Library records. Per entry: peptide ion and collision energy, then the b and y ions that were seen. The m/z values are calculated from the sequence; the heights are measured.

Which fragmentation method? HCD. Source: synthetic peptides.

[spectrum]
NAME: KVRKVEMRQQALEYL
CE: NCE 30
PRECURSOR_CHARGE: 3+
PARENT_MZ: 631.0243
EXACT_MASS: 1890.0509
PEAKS
* 132.102	150 y1
* 295.165	210 y2
* 578.343	30 b9(2+)
* 642.372	30 b10(2+)
* 677.890	110 b11(2+)
* 734.432	180 b12(2+)
* 798.954	1000 b13(2+)
* 880.485	250 b14(2+)

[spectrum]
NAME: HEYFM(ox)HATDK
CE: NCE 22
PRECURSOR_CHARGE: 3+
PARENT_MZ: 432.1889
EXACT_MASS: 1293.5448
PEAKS
* 147.113	319 y1
* 262.140	43 y2
* 267.109	234 b2
* 286.145	128 y5(2+)
* 359.663	43 y6(2+)
* 362.642	64 b5(2+)
* 363.187	149 y3
* 430.172	85 b3
* 431.171	319 b6(2+)
* 433.197	64 y7(2+)
* 434.225	340 y4
* 466.690	213 b7(2+)
* 514.729	255 y8(2+)
* 517.213	85 b8(2+)
* 571.283	213 y5
* 574.727	1000 b9(2+)
* 577.241	213 b4
* 579.250	213 y9(2+)
* 718.319	21 y6
* 724.276	106 b5

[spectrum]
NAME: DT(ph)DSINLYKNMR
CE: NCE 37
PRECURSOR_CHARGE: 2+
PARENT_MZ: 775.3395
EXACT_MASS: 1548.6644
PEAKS
* 175.119	170 y1
* 306.159	70 y2
* 420.202	190 y3
* 469.747	50 y7(2+)
* 548.297	300 y4
* 569.805	40 y9(2+)
* 688.284	40 b11(2+)
* 711.361	680 y5
* 824.445	390 y6
* 938.488	1000 y7
* 1051.572	180 y8
* 1138.604	170 y9

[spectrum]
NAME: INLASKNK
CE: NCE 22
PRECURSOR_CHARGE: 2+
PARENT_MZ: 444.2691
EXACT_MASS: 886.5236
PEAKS
* 147.113	190 y1
* 228.134	950 b2
* 261.156	60 y2
* 330.706	100 y6(2+)
* 341.218	260 b3
* 387.727	500 y7(2+)
* 389.251	30 y3
* 412.255	40 b4
* 476.283	240 y4
* 547.320	770 y5
* 660.404	1000 y6
* 774.447	460 y7

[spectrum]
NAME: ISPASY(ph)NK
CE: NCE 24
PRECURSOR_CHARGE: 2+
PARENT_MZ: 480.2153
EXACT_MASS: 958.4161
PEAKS
* 201.123	90 b2
* 380.157	1000 y6(2+)
* 423.673	80 y7(2+)
* 591.217	40 y4
* 662.255	30 y5
* 759.307	190 y6
* 846.339	30 y7

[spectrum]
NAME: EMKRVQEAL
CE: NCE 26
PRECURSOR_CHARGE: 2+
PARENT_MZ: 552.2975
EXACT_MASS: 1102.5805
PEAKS
* 132.102	222 y1
* 203.139	222 y2
* 261.090	78 b2
* 332.182	100 y3
* 422.256	111 y7(2+)
* 451.232	289 b7(2+)
* 460.240	67 y4
* 486.750	1000 b8(2+)
* 487.776	389 y8(2+)
* 545.286	67 b4
* 644.355	111 b5
* 715.410	256 y6
* 772.413	222 b6
* 901.456	156 b7
* 972.493	178 b8

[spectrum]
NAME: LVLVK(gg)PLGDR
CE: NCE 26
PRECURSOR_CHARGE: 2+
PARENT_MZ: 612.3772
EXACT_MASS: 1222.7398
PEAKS
* 175.119	60 y1
* 213.160	340 b2
* 326.244	270 b3
* 347.167	40 y3
* 400.225	90 y6(2+)
* 425.312	110 b4
* 449.759	210 y7(2+)
* 460.251	20 y4
* 506.301	1000 y8(2+)
* 555.835	70 y9(2+)
* 557.304	700 y5
* 667.450	240 b5
* 799.442	510 y6
* 898.510	320 y7
* 1011.595	440 y8

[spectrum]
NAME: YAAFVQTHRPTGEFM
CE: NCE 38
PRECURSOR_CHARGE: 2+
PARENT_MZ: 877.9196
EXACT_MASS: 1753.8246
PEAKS
* 150.058	70 y1
* 235.108	1000 b2
* 297.127	100 y2
* 306.145	770 b3
* 426.169	30 y3
* 453.213	90 b4
* 487.729	30 y8(2+)
* 681.291	110 y6
* 837.392	190 y7
* 974.451	230 y8
* 1074.548	40 b9
* 1075.499	340 y9
* 1171.601	30 b10
* 1203.557	390 y10
* 1302.626	270 y11
* 1449.694	100 y12
* 1520.731	80 y13